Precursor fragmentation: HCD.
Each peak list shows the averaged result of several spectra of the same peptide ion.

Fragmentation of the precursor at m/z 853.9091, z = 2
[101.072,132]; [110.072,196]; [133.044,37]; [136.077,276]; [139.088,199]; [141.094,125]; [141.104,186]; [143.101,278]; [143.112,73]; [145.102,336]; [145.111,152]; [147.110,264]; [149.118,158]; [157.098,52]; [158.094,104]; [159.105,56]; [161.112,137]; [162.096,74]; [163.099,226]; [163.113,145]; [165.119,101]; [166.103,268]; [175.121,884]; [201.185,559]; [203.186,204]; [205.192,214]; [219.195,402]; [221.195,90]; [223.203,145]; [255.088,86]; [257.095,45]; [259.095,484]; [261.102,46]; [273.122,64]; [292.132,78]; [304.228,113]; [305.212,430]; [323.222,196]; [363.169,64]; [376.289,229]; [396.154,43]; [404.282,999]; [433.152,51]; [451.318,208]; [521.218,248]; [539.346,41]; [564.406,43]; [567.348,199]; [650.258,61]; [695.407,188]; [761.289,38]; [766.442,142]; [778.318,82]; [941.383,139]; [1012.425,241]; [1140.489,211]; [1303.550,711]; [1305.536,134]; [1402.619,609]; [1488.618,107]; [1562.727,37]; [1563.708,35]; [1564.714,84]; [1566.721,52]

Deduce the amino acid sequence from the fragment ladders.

The precursor at m/z 853.9091 with charge 2+ has a neutral mass of 1705.804 Da.

In the y series, reading runs from the C-terminus and begins at water plus a proton (19.018):
y1 175.121: +156.103 = R
y 521.218: +346.097 = a stretch of undetermined residues
y 650.258: +129.040 = E
y 778.318: +128.060 = Q
y 941.383: +163.065 = Y
y 1012.425: +71.042 = A
y 1140.489: +128.064 = Q
y 1303.550: +163.061 = Y
Delta (MH+ - last y): 403.26 = V with the terminal +304.21

b series, N-terminal end first, starting from the mass of a proton (1.007):
b1 404.282: +403.275 = V with the terminal +304.21
b2 567.348: +163.066 = Y
b3 695.407: +128.059 = Q
b4 766.442: +71.035 = A

What the steps support is [iTRAQ8plex]-VYQAYQE{346.097}R; they leave the rest open.

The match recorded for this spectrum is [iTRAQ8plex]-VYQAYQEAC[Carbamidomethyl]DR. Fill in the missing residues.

AC[Carbamidomethyl]D weighs 346.095, for the gap of 346.097.
Calculated mass 1705.804 Da; observed 1705.804 Da.

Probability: 99%
Assigned peaks: {"immonium Q": 101.072, "immonium C(cam)": 133.044, "immonium Y": 136.077, "y1-NH3": 158.094, "y1": 175.121, "y2-NH3": 273.122, "intact tag": 305.212, "internal YQA": 363.169, "a1": 376.289, "b1": 404.282, "y3-NH3": 433.152, "y4": 521.218, "a2": 539.346, "b2": 567.348, "y5": 650.258, "b3": 695.407, "y6-NH3": 761.289, "b4": 766.442, "y6": 778.318, "y7": 941.383, "y8": 1012.425, "y9": 1140.489, "y10": 1303.550}